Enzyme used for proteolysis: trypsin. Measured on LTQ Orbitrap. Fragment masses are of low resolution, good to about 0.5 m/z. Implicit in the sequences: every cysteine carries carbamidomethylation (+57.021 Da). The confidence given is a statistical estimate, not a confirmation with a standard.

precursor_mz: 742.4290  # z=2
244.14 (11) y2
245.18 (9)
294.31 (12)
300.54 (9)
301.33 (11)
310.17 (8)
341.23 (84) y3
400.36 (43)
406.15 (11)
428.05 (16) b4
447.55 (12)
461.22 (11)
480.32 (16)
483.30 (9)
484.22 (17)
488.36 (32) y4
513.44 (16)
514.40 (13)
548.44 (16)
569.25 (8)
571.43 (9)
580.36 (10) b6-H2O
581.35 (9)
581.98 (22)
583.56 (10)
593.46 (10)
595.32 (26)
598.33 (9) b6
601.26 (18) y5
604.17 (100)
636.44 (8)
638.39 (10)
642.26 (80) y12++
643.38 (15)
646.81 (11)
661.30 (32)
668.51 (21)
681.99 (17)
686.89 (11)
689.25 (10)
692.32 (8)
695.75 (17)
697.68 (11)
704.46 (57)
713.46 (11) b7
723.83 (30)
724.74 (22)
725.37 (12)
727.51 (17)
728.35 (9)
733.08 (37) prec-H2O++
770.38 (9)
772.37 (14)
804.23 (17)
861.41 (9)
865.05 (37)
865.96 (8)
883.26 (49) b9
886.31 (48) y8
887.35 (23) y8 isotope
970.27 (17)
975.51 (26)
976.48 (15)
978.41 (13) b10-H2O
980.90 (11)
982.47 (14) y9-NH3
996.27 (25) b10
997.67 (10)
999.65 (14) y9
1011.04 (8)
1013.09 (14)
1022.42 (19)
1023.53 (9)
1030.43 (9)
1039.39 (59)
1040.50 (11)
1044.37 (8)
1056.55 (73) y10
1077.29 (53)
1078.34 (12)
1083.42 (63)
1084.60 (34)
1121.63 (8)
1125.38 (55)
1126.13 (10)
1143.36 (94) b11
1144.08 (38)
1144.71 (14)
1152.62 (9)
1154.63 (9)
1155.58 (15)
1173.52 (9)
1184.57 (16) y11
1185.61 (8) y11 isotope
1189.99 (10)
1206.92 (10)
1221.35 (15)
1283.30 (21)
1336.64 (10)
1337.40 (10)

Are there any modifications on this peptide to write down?
No reportable modification.

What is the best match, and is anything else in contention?
ISVQGIDAVLFPPK (confident)